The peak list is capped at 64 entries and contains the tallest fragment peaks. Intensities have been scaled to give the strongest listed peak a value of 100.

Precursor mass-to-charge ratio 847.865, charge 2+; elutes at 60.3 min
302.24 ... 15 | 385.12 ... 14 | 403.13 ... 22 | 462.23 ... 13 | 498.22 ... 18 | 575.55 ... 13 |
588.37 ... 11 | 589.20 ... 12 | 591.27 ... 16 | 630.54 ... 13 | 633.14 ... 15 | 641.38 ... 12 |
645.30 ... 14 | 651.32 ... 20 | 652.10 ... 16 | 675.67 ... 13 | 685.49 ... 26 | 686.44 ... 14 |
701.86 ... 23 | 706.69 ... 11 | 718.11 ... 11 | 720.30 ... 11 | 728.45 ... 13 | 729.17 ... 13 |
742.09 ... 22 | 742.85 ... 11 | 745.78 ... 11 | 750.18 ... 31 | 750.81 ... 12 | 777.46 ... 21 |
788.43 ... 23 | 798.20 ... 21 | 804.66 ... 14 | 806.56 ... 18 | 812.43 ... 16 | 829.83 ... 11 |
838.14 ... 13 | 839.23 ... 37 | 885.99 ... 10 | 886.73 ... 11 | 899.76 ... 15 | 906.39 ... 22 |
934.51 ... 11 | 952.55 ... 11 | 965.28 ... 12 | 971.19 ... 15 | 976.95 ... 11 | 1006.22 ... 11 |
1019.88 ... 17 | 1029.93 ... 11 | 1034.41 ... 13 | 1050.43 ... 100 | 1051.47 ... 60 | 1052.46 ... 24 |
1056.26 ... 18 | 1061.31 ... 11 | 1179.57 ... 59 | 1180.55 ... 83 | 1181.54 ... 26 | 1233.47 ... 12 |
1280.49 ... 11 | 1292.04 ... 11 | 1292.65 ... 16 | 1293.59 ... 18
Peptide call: DGETLEGSDAEESLDK
Reliability: 99%
Mods: none
Elemental formula: C67H107N17O34
Calculated monoisotopic mass: 1693.7166 Da
Bonds covered: 7 of 15
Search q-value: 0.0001
Source protein: Chromodomain-helicase-DNA-binding protein 7 (CHD7, Q9P2D1)
Neutral mass: 1693.715 Da
Order taken from the database: D1-T4, G7-S8, D9-A10, S13-K16
Peaks accounted for: 462.23 is y4+, 591.27 is y5+, 720.30 is y6+, 906.39 is y8+, 1050.43 is y10+, 1179.57 is y11+, 1292.65 is y12+, 403.13 is b4+, 645.30 is b6+, 1233.47 is b12+, 385.12 is b4-H2O+, 498.22 is b5-H2O+, 839.23 is precursor-H2O++, 1051.47 is y10+ isotope

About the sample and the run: The specimen is from Homo sapiens. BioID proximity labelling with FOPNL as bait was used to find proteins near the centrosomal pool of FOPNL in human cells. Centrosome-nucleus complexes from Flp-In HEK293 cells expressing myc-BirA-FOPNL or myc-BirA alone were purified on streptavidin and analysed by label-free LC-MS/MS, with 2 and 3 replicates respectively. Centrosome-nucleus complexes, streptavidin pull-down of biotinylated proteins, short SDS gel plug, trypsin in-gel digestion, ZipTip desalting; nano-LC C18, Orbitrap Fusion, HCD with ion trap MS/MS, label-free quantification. Conditions of this sample: strain: HEK293 Flp-In T-REx; material: centrosome-nucleus complexes; extract: streptavidin pull-down (BioID). Enzyme: trypsin. Mass spectrometer Orbitrap Fusion, fragmentation CID. MS2 resolution: low (0.5 m/z tolerance).